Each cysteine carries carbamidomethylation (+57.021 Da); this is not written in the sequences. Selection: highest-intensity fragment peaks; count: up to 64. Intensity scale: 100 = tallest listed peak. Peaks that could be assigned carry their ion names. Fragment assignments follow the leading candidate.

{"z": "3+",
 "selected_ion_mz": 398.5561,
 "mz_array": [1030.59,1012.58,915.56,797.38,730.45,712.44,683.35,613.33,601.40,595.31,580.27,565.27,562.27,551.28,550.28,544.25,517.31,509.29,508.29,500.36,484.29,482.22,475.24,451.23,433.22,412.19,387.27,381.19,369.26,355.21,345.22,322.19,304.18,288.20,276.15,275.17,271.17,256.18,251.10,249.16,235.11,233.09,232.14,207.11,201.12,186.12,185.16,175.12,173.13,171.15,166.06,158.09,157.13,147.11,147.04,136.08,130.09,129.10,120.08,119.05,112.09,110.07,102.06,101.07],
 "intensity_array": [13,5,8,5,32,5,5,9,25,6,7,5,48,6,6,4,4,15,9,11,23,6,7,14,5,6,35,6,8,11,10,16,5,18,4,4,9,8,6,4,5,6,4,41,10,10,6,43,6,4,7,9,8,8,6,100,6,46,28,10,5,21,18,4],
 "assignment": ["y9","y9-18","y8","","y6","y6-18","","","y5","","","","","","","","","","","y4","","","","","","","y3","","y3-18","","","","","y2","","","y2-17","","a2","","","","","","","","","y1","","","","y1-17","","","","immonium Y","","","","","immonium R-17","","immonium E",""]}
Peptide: YDGKETIVLR
Certainty: secure
Calculated mass: 1192.6452 Da; Error: +1.1 ppm; Intensity explained: 42%; Bonds covered: 8 of 9; Observed mass: 1192.646 Da; Stretches of unproven order: G3-K4

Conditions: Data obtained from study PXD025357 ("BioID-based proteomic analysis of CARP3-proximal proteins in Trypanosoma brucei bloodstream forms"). In terms of species, the sample is from Trypanosoma brucei. The protease used was trypsin. Mass spectrometer used: Q Exactive. Fragment peaks have been charge-reduced to 1+ wherever their charge could be determined.